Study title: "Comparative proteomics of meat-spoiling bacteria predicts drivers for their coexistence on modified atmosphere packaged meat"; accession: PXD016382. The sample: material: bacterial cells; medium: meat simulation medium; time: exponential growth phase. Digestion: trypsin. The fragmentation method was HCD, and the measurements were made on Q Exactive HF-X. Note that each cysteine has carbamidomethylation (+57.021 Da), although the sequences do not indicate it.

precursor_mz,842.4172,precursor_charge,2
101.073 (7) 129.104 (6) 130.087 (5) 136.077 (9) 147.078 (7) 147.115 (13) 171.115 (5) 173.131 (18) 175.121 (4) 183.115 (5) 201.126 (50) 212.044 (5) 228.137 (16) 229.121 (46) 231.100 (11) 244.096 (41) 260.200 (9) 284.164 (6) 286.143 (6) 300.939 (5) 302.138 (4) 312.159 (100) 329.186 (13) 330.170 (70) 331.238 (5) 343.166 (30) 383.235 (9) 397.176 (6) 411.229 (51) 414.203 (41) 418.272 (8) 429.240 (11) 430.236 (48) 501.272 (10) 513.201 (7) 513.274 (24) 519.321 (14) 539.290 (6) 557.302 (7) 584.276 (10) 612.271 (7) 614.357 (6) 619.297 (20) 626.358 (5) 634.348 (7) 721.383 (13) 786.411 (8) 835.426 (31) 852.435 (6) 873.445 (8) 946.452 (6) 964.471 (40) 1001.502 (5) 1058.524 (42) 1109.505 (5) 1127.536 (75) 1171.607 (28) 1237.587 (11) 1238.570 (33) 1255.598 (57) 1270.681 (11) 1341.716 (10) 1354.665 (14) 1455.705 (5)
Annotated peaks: y1 (147.12); y2 (260.20); y3 (331.24); y4 (418.27); y5 (519.32); y6 (634.35); y7 (721.38); y8 (835.43); y9 (964.47); y10 (1127.54); y11 (1255.60); y12 (1354.67); y13 (1455.71); b2 (229.12); b3 (330.17); b4 (429.24); b5 (557.30); y1-H2O (129.10); y1-NH3 (130.09); y9-H2O (946.45); y11-H2O (1237.59); y11-NH3 (1238.57); y11-H2O++ (619.30); b3-H2O (312.16); b4-H2O (411.23); b5-H2O (539.29); a2 (201.13); int. VQ (228.14); int. TVQ (329.19); immonium Q (101.07); immonium Y (136.08)
Peptide call: DLTVQYENSDTSALK (99%)
Modifications: none | Monoisotopic mass: 1682.7999 Da | Precursor error: +11.8 ppm | Matched intensity: 63% | Backbone bonds with an ion: 13 of 14 | Source protein: Thiol reductant ABC exporter subunit CydD (cydD, A0AAW9JNL5) | Measured neutral mass: 1682.820 Da
Probable second peptide in the scan: DQVAVIGQSGDLAPADK, 2+, precursor 842.44. Ions: b2 (244.10); b3 (343.17); b4 (414.20); y4 (430.24); y5 (501.27); b5 (513.27); y6 (614.36); b6 (626.36); y8 (786.41); y9 (873.45); y10 (1001.50); y11 (1058.52); y12 (1171.61); y13 (1270.68); y14 (1341.72)